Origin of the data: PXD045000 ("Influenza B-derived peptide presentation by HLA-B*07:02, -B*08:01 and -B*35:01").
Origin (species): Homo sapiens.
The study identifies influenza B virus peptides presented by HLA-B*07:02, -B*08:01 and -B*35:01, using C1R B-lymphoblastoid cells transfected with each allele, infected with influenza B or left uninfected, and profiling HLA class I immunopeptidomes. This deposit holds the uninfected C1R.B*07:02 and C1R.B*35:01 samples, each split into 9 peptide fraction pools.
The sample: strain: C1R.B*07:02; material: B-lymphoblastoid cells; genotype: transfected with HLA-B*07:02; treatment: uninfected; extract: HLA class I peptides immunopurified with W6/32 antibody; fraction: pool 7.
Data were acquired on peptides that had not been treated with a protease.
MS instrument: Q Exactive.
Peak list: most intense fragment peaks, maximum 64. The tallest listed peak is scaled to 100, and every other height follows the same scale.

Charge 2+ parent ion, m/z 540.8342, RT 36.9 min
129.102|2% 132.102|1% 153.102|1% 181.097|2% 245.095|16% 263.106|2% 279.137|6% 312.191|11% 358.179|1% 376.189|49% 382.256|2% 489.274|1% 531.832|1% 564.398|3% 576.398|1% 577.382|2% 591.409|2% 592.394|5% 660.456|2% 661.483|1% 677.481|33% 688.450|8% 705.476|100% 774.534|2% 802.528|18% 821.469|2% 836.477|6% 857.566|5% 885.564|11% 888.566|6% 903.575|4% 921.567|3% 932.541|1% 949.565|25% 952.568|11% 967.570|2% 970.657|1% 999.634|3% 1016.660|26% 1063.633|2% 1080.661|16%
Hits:
1. KPRPIIPM[Oxidation]L | high, 99%
Mods: oxidation on M8; Chemical formula: C50H89N13O11S; Calculated mass: 1079.6525 Da; Mass error: +1.2 ppm; From protein: Lysine-specific demethylase 4B (KDM4B, O94953); Precursor neutral mass: 1079.654 Da; Residues whose order the peaks leave open: P2-R3, P4-I5
Interpreted peaks: y1 (132.102), y2 (279.137), y3 (376.189), y4 (489.274), y8 (952.568), b3 (382.256), b5 (592.394), b6 (705.476), b7 (802.528), b8 (949.565), y3-CH4SO (312.191), y3-H2O (358.179), y8-CH4SO (888.566), b6-NH3 (688.450), b8-CH4SO (885.564), b8-NH3 (932.541), a5 (564.398), a6 (677.481), a7 (774.534), a8 (921.567), precursor-H2O++ (531.832), precursor (1080.661), internal-PM[Oxidation] (245.095), internal-PRPII (577.382)